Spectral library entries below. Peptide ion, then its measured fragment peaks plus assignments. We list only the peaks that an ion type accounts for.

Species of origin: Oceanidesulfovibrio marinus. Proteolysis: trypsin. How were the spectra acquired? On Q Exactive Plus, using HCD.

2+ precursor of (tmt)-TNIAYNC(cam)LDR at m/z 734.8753
112.087 -- 4 immonium R-NH3
133.043 -- 6 immonium C(cam)
136.076 -- 6 immonium Y
157.108 -- 3 y1-H2O+
158.092 -- 7 y1-NH3+
175.119 -- 100 y1+
230.170 -- 39 intact tag
273.119 -- 7 y2-NH3+
275.080 -- 3 int(NC(cam))
278.113 -- 3 int(YN)
290.145 -- 3 y2+
303.223 -- 7 a1+
331.217 -- 16 b1+
386.203 -- 3 y3-NH3+
389.149 -- 2 int(C(cam)LD)
417.266 -- 2 a2+
445.261 -- 15 b2+
530.349 -- 13 a3+
546.235 -- 3 y4-NH3+
558.344 -- 18 b3+
563.259 -- 3 y4+
629.381 -- 24 b4+
660.276 -- 4 y5-NH3+
677.303 -- 4 y5+
725.867 -- 16 precursor-H2O++
726.362 -- 28 precursor-NH3++
792.445 -- 13 b5+
840.366 -- 9 y6+
906.488 -- 11 b6+
911.404 -- 16 y7+
1024.491 -- 5 y8+
1066.518 -- 6 b7+
1138.531 -- 14 y9+
1179.604 -- 2 b8+
1277.601 -- 2 b9-NH3+
1294.627 -- 22 b9+
Assignment confidence: 99%